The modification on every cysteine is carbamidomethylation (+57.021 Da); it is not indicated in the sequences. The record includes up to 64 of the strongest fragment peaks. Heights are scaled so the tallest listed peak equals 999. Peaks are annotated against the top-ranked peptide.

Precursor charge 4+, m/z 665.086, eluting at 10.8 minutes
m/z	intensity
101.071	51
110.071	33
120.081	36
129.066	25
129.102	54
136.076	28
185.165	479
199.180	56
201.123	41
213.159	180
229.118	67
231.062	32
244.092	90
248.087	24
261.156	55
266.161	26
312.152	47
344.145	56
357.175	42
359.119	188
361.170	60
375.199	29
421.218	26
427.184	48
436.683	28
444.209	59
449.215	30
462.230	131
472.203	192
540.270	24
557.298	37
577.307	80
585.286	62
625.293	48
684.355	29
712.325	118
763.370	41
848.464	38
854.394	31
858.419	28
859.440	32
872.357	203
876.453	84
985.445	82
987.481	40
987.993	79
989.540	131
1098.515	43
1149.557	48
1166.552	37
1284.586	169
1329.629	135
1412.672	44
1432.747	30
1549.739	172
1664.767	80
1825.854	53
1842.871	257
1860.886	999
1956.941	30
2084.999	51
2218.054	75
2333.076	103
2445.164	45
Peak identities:
mz,ion
261.156,y2+ +NK
375.199,y3+ +N
462.230,y4+ +S
625.293,y5+ +Y
712.325,y6+ +S
872.357,y7+ +C
436.683,y7++
985.445,y8+ +L
1098.515,y9+ +L
1284.586,y11+ +GE
1412.672,y12+ +K
1549.739,y13+ +H
1664.767,y14+ +D
1860.886,y16+ +PV
987.481,y17++ +L
1166.552,y20++ +DDQ
2445.164,y21+ +I
213.159,b2+ +VI
684.355,b6+
129.102,y1-H2O+
1842.871,y16-H2O+
1956.941,y17-NH3+
2084.999,y18-NH3+
185.165,a2+
201.123,internal ID-CO
229.118,internal ID
231.062,internal DD
244.092,internal DQ
266.161,internal HK
312.152,internal PVD
344.145,internal IDD
357.175,internal DQL
359.119,internal DDQ
449.215,internal PVDH
472.203,internal IDDQ
577.307,internal PVDHK
101.071,Q immonium
110.071,H immonium
136.076,Y immonium
Peptide call: VIIDDQLPVDHKGELLCSYSNNK
Reliability: near certain, 99%
Mods: only the fixed ones; Molecular formula: C115H185N31O39S; Calculated mass: 2656.3167 Da; Cleavages seen: 16 of 22; Order not shown by the fragments: V1-I2, D4-Q6, P8-V9, G13-E14, N22-K23

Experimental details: The digesting enzyme was trypsin. Run on Orbitrap Fusion Lumos.